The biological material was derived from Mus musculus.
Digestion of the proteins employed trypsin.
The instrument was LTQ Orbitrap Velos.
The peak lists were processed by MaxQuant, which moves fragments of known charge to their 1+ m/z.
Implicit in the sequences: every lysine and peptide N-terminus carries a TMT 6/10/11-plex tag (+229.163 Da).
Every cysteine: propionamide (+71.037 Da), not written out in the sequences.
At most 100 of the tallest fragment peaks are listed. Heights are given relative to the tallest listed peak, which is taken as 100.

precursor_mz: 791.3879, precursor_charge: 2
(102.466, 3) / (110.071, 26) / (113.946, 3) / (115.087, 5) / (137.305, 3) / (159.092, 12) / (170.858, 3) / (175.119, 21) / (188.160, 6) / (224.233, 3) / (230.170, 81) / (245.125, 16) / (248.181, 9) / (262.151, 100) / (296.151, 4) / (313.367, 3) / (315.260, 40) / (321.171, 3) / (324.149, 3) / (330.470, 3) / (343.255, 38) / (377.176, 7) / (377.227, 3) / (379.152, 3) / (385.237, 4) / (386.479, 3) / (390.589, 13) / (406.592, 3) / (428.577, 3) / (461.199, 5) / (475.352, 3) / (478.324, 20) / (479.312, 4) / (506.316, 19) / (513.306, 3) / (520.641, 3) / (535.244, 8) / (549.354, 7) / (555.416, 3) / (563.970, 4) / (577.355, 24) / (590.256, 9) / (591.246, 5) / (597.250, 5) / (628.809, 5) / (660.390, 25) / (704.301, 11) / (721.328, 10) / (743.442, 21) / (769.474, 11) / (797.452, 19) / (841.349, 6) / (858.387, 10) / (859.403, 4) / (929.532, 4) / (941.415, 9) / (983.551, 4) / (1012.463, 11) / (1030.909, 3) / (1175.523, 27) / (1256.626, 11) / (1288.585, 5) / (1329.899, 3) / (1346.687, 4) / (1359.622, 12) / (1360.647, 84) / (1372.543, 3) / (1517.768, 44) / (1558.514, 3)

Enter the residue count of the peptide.
11 residues.

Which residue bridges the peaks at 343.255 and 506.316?
The spacing of 163.061 matches tyrosine (Y), whose residue mass is 163.063.

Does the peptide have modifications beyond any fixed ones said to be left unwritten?
Affirmative: oxidation on M4.

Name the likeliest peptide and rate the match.
1. IYAM(ox)HWGTDSR	high

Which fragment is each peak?
110.07 -> immonium H | 159.09 -> immonium W | 175.12 -> y(1) | 230.17 -> whole tag | 245.13 -> y(2)-NH3 | 262.15 -> y(2) | 296.15 -> internal HW-CO | 315.26 -> a(1) | 324.15 -> internal HW | 343.26 -> b(1) | 377.18 -> y(3) | 461.20 -> y(4)-NH3 | 478.32 -> a(2) | 506.32 -> b(2) | 535.24 -> y(5) | 577.36 -> b(3) | 660.39 -> b(4)-CH4SO | 704.30 -> y(6)-NH3 | 721.33 -> y(6) | 797.45 -> b(5)-CH4SO | 858.39 -> y(7) | 1012.46 -> y(9)-CH4SO | 1175.52 -> y(10)-CH4SO | 1256.63 -> b(9)-CH4SO